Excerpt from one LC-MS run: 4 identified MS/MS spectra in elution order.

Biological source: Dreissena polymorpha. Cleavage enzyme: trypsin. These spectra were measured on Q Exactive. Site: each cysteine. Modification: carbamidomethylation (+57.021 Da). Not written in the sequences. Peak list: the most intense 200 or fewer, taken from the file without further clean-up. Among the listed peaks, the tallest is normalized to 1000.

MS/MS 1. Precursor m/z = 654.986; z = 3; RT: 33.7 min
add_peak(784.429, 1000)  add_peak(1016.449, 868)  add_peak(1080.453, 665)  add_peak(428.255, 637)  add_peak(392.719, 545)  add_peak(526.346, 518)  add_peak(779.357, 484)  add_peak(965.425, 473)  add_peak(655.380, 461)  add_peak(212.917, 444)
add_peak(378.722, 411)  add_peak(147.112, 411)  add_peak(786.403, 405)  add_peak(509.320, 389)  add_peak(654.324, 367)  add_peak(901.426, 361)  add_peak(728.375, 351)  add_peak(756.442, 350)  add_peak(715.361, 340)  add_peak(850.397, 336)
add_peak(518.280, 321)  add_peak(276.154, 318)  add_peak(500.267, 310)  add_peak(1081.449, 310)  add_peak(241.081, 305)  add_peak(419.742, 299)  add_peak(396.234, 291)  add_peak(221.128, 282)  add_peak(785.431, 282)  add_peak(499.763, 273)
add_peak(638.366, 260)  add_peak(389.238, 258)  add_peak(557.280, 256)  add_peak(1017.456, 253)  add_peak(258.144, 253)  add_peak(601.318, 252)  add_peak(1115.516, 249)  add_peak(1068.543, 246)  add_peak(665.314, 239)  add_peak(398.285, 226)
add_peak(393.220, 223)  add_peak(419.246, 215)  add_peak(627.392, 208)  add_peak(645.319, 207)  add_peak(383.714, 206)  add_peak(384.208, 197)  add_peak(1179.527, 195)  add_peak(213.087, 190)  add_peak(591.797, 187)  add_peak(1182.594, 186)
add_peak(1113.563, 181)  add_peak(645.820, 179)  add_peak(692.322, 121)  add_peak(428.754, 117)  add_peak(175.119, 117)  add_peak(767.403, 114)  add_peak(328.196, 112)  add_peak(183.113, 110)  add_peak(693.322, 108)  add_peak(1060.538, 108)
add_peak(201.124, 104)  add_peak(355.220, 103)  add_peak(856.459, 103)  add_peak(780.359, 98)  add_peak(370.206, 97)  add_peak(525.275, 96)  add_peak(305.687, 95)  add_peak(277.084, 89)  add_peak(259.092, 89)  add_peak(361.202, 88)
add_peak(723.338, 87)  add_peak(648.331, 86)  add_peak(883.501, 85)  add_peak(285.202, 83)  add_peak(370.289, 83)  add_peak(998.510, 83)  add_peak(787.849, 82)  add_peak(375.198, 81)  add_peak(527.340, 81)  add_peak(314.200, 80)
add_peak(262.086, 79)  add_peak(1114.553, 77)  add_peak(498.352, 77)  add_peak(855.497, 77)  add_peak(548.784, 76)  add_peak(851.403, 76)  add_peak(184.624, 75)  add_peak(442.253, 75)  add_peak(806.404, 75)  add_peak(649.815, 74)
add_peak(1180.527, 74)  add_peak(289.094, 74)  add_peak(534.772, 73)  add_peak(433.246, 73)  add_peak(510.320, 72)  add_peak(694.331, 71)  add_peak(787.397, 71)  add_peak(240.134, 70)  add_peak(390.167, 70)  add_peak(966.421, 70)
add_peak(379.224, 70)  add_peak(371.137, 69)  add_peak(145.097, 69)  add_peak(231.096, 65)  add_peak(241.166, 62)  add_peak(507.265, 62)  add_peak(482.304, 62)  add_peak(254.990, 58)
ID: RKLQEEVDDANM[Oxidation]ELEK - 0.99
Neutral mass: 1961.936 Da
Ions assigned: 784.429 is b6 | 1016.449 is y9-CH4SO | 1080.453 is y9 | 392.719 is b6++ | 526.346 is b4 | 779.357 is y6 | 965.425 is y8 | 147.112 is y1 | 786.403 is y7-CH4SO | 509.320 is b4-NH3 | 901.426 is y8-CH4SO | 715.361 is y6-CH4SO | 850.397 is y7 | 518.280 is y4 | 276.154 is y2 | 500.267 is y4-H2O | 1081.449 is y9 isotope | 241.081 is int. EE-H2O | 785.431 is b6 isotope | 499.763 is b8++ | 638.366 is b5-NH3 | 389.238 is y3 | 557.280 is b9++ | 1017.456 is y9-CH4SO isotope | 258.144 is y2-H2O | 601.318 is y5-CH4SO | 1115.516 is y10-CH4SO | 665.314 is y5 | 398.285 is b3 | 393.220 is b6++ isotope | 383.714 is b6-H2O++ | 384.208 is b6-NH3++ | 1179.527 is y10 | 1113.563 is b9 | 767.403 is b6-NH3 | 328.196 is b5++ | 780.359 is y6 isotope | 277.084 is int. M[Oxidation]E | 259.092 is int. EE | 723.338 is b12++ | 883.501 is b7 | 285.202 is b2 | 370.289 is a3 | 998.510 is b8 | 787.849 is b13++ | 262.086 is int. NM[Oxidation] | 498.352 is a4 | 855.497 is a7 | 851.403 is y7 isotope | 442.253 is b7++ | 649.815 is b11++ | 1180.527 is y10 isotope | 433.246 is b7-H2O++ | 510.320 is b4-NH3 isotope | 390.167 is int. M[Oxidation]EL | 966.421 is y8 isotope | 231.096 is int. EE-CO

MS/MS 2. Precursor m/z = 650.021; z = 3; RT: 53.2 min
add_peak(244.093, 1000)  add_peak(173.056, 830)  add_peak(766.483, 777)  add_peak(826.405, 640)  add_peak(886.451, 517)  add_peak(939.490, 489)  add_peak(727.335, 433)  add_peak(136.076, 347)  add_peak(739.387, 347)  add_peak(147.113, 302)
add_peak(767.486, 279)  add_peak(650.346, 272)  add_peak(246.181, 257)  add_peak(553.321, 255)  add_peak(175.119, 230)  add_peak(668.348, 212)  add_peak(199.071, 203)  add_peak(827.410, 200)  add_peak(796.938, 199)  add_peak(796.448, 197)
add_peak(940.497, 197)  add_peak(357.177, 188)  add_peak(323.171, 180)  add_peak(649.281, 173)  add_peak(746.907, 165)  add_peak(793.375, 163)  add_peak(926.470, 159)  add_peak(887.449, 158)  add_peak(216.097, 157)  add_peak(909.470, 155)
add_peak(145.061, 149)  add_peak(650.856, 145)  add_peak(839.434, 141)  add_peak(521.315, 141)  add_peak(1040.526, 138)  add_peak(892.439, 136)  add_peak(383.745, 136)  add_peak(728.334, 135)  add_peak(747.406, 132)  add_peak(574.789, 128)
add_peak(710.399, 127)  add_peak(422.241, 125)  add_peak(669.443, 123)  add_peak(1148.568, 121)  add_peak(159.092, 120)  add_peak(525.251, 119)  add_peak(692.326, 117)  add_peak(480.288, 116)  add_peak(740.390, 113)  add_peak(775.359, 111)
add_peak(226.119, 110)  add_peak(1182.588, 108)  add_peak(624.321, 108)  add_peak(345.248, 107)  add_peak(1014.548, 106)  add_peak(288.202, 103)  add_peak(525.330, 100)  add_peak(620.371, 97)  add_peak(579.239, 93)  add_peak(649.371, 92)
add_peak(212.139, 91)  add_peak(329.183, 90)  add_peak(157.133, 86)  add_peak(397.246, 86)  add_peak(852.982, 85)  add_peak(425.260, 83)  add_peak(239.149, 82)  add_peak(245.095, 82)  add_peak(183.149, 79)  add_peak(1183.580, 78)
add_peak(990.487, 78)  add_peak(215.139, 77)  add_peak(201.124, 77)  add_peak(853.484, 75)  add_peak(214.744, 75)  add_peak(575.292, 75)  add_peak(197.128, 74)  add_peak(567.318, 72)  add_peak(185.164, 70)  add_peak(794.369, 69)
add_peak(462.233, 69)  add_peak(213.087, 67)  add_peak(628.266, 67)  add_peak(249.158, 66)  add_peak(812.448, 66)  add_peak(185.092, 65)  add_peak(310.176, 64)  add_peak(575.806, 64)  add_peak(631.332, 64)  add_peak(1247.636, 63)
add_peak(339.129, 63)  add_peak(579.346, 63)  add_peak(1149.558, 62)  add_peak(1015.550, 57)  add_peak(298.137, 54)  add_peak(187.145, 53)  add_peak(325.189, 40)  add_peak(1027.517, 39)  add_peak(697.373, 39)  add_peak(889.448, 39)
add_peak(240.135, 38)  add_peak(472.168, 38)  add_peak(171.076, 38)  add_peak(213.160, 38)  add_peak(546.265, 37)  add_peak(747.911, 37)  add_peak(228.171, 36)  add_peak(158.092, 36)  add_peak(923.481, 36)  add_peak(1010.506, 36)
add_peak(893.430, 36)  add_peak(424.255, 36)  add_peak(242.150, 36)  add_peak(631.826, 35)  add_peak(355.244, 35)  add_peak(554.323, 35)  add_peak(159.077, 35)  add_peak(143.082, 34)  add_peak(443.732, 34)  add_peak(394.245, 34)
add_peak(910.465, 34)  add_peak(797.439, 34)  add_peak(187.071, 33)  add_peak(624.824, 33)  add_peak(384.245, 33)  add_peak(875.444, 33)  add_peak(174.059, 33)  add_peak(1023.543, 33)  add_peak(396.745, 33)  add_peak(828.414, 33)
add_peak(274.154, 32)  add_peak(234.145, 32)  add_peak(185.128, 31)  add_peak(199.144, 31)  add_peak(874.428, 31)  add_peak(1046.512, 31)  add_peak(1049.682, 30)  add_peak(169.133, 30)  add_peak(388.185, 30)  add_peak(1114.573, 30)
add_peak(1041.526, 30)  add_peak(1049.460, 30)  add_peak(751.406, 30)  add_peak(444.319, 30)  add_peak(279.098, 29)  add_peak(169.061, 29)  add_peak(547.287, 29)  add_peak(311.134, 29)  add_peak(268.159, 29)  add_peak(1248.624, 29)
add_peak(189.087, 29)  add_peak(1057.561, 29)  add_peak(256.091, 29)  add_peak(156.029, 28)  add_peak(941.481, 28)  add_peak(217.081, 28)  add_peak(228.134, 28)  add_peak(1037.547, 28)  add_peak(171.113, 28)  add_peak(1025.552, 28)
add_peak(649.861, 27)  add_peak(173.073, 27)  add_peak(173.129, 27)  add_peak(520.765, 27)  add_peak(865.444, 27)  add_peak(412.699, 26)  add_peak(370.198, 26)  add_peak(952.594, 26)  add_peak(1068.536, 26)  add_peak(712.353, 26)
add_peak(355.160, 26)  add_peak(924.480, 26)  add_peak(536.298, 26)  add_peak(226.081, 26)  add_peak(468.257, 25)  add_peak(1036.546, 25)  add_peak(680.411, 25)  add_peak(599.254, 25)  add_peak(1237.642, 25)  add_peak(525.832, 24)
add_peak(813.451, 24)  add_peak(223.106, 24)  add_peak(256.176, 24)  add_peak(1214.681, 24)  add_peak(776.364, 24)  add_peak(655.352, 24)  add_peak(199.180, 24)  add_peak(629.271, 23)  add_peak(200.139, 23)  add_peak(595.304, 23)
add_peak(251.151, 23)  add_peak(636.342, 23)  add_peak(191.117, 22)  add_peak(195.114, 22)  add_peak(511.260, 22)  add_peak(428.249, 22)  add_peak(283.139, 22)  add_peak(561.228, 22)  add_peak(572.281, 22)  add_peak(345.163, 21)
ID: DGALVVRPDSGDPPQVVVK - 0.99
Neutral mass: 1947.041 Da
Ions assigned: 244.093 is b3 | 173.056 is b2 | 766.483 is y7 | 147.113 is y1 | 767.486 is y7 isotope | 246.181 is y2 | 796.448 is y15++ | 357.177 is b4 | 323.171 is int. PPQ | 746.907 is y14++ | 216.097 is a3 | 145.061 is a2 | 383.745 is y7++ | 747.406 is y14++ isotope | 422.241 is int. PPQV | 1182.588 is b12 | 345.248 is y3 | 329.183 is a4 | 852.982 is y16++ | 245.095 is b3 isotope | 853.484 is y16++ isotope | 325.189 is int. PQV | 697.373 is y13++ | 472.168 is int. PDSGD | 747.911 is y14++ 2nd isotope | 228.171 is y2-H2O | 923.481 is b9 | 424.255 is int. PQVV | 242.150 is int. GAL | 355.244 is int. VVR | 384.245 is y7++ isotope | 174.059 is b2 isotope | 444.319 is y4 | 1025.552 is y10 | 173.129 is y3++ | 924.480 is b9 isotope | 226.081 is b3-H2O | 468.257 is int. VRPD | 1237.642 is y12

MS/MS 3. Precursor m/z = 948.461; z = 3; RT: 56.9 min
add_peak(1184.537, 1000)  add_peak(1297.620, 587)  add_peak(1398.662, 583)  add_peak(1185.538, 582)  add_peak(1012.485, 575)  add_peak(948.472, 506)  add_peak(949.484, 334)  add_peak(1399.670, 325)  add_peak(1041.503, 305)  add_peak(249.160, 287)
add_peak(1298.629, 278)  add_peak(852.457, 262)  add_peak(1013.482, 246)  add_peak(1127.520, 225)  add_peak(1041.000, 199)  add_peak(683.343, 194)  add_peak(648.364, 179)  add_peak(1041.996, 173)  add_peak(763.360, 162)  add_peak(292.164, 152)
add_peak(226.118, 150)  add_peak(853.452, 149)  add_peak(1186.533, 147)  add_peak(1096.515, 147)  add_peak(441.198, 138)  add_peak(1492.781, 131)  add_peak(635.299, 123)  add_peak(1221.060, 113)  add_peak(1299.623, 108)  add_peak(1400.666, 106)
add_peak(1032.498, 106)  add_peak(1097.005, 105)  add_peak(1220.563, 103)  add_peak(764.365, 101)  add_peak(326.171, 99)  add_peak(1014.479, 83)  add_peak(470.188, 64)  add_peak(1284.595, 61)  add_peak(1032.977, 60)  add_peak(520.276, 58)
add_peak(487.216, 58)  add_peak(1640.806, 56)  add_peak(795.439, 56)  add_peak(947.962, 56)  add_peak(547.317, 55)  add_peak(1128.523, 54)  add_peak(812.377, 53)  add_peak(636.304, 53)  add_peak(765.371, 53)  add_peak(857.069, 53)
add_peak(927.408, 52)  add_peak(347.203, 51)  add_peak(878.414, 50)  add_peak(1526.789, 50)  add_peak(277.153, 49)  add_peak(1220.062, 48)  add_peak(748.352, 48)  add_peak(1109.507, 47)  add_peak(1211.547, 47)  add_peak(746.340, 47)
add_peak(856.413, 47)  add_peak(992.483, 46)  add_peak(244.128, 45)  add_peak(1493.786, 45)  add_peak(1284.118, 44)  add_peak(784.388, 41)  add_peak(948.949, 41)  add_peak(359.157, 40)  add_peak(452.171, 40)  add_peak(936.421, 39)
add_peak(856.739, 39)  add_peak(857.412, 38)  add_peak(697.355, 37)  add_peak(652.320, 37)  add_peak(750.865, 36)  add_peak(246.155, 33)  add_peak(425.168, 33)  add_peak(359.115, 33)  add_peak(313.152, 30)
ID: LYKDDQPLDDNKTLGDCGFTSLTAR - 0.99
Neutral mass: 2842.361 Da
Ions assigned: 1184.537 is y11 | 1297.620 is y12 | 1398.662 is y13 | 1185.538 is y11 isotope | 1012.485 is y9 | 1399.670 is y13 isotope | 1041.503 is y19++ isotope | 249.160 is a2 | 1298.629 is y12 isotope | 852.457 is y8 | 1013.482 is y9 isotope | 1127.520 is y10 | 1041.000 is y19++ | 648.364 is y6 | 1041.996 is y19++ 2nd isotope | 763.360 is b6 | 292.164 is int. YK | 226.118 is int. QP | 1186.533 is y11 2nd isotope | 1096.515 is y20-NH3++ | 441.198 is int. PLDD | 635.299 is b5 | 1221.060 is y22++ 2nd isotope | 1299.623 is y12 2nd isotope | 1400.666 is y13 2nd isotope | 1032.498 is y19-NH3++ | 1220.563 is y22++ isotope | 764.365 is b6 isotope | 326.171 is int. PLD | 1014.479 is y9 2nd isotope | 520.276 is b4 | 487.216 is int. KDDQ | 1640.806 is y15 | 795.439 is y7 | 547.317 is y5 | 1128.523 is y10 isotope | 812.377 is y15-NH3++ | 636.304 is b5 isotope | 765.371 is b6 2nd isotope | 927.408 is y17-NH3++ | 347.203 is y3 | 878.414 is y16++ | 1526.789 is y14 | 277.153 is b2 | 1220.062 is y22++ | 1109.507 is y10-H2O | 1211.547 is y22-NH3++ | 746.340 is b6-NH3 | 992.483 is y18++ | 244.128 is int. KD | 1284.118 is y23++ | 359.157 is int. KDD | 246.155 is y2

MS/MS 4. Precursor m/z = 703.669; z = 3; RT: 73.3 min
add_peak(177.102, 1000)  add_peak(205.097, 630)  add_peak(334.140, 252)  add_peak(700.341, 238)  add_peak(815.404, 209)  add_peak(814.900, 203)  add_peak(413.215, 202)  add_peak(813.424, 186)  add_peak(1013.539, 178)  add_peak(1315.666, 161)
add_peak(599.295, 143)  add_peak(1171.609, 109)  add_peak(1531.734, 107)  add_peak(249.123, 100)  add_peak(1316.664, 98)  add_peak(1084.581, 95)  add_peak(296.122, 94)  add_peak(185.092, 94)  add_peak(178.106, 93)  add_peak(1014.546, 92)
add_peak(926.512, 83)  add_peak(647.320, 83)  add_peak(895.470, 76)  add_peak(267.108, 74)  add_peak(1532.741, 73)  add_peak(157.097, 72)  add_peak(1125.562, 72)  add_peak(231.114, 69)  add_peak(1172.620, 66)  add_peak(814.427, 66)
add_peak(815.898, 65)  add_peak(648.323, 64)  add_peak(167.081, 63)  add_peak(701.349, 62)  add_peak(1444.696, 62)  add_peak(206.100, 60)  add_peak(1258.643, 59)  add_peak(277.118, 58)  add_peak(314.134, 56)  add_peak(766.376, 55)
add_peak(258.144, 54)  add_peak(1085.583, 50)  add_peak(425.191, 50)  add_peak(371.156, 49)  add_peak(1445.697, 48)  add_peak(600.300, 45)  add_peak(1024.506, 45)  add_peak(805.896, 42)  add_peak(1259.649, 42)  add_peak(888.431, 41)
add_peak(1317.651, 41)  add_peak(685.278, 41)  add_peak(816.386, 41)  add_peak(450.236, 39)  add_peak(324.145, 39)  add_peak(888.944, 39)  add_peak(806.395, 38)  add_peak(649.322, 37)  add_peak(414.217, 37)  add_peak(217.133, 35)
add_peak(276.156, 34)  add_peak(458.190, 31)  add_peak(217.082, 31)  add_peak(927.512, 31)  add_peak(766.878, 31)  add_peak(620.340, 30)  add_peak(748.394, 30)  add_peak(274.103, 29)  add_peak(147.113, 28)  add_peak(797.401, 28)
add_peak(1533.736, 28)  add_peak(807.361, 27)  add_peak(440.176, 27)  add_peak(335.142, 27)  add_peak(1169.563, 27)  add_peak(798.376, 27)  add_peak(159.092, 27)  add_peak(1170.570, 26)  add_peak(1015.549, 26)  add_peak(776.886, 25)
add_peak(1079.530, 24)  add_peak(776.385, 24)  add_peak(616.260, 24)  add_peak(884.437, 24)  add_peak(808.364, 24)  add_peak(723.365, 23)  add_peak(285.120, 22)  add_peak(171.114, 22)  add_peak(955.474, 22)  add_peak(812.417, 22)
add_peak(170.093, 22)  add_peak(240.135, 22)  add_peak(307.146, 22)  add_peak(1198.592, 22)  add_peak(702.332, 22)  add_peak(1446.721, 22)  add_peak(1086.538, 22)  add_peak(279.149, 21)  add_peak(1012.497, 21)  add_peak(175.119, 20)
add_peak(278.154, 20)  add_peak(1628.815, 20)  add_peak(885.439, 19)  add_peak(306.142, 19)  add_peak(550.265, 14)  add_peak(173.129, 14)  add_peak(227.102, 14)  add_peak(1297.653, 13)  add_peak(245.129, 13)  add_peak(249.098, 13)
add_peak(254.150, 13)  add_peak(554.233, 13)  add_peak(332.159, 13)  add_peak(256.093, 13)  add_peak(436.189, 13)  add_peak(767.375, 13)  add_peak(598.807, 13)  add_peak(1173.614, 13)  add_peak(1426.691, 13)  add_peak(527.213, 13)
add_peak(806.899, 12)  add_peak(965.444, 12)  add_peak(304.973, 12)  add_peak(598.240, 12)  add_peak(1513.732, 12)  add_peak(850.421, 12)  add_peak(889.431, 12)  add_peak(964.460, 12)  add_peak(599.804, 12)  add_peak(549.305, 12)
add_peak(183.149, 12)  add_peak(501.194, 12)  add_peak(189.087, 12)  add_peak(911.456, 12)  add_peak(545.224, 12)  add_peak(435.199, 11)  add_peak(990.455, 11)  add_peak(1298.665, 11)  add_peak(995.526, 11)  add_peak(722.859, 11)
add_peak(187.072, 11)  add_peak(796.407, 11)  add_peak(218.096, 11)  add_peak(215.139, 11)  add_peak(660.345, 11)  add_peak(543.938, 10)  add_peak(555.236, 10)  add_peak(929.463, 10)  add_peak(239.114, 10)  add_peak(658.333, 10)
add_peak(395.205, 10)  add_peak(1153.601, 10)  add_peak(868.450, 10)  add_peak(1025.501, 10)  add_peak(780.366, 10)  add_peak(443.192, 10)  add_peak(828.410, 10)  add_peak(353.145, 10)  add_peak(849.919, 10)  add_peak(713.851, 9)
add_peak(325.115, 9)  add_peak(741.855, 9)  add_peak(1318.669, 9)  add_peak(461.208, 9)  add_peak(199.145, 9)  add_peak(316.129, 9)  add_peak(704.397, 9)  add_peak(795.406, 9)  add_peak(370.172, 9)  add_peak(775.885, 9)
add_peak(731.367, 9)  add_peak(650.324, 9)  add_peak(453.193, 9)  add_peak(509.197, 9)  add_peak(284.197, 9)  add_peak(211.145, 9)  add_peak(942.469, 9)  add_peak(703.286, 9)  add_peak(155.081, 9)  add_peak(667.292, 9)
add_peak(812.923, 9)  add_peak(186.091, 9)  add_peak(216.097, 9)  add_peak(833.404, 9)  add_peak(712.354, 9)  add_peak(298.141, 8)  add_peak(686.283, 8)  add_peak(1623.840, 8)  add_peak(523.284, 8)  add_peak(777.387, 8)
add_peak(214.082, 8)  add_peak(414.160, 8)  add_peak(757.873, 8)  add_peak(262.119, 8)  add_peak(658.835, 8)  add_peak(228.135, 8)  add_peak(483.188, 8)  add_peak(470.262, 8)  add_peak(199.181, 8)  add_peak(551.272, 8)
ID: GFEFPSEGSSASLLTWHEK - 0.99
Neutral mass: 2107.985 Da
Ions assigned: 177.102 is a2 | 205.097 is b2 | 334.140 is b3 | 700.341 is y5 | 815.404 is y15++ isotope | 814.900 is y15++ | 413.215 is y3 | 813.424 is y6 | 1013.539 is y8 | 1315.666 is y12 | 599.295 is y4 | 1171.609 is y10 | 1531.734 is y14 | 249.123 is int. FE-CO | 1316.664 is y12 isotope | 1084.581 is y9 | 296.122 is int. PSE-H2O | 185.092 is int. PS | 178.106 is a2 isotope | 1014.546 is y8 isotope | 926.512 is y7 | 267.108 is int. HE | 1532.741 is y14 isotope | 157.097 is int. PS-CO | 1172.620 is y10 isotope | 814.427 is y6 isotope | 815.898 is y15++ 2nd isotope | 167.081 is int. PS-H2O | 701.349 is y5 isotope | 1444.696 is y13 | 206.100 is b2 isotope | 1258.643 is y11 | 277.118 is int. FE | 314.134 is int. PSE | 766.376 is y14++ | 258.144 is y2-H2O | 1085.583 is y9 isotope | 425.191 is int. TWH | 371.156 is int. PSEG | 1445.697 is y13 isotope | 600.300 is y4 isotope | 805.896 is y15-H2O++ | 1259.649 is y11 isotope | 888.431 is y16++ | 324.145 is int. WH | 806.395 is y15-H2O++ isotope | 414.217 is y3 isotope | 217.133 is int. FP-CO | 276.156 is y2 | 458.190 is int. PSEGS | 217.082 is int. SE | 927.512 is y7 isotope | 766.878 is y14++ isotope | 274.103 is int. SEG | 147.113 is y1 | 1533.736 is y14 2nd isotope | 335.142 is b3 isotope | 159.092 is Imm-W | 1015.549 is y8 2nd isotope | 306.142 is a3 | 1297.653 is y12-H2O | 245.129 is int. FP | 249.098 is int. HE-H2O | 554.233 is int. TWHE | 332.159 is int. FPS | 256.093 is int. SEG-H2O | 767.375 is y14++ 2nd isotope | 1173.614 is y10 2nd isotope | 1426.691 is y13-H2O | 806.899 is y15-H2O++ 2nd isotope | 1513.732 is y14-H2O | 189.087 is int. SE-CO | 545.224 is int. PSEGSS | 1298.665 is y12-H2O isotope | 995.526 is y8-H2O | 722.859 is y13++ | 187.072 is int. EG | 796.407 is y6-NH3 | 215.139 is int. LT | 239.114 is int. HE-CO | 658.333 is y12++ | 395.205 is y3-H2O | 1153.601 is y10-H2O | 713.851 is y13-H2O++ | 316.129 is b3-H2O | 795.406 is y6-H2O | 658.835 is y12++ isotope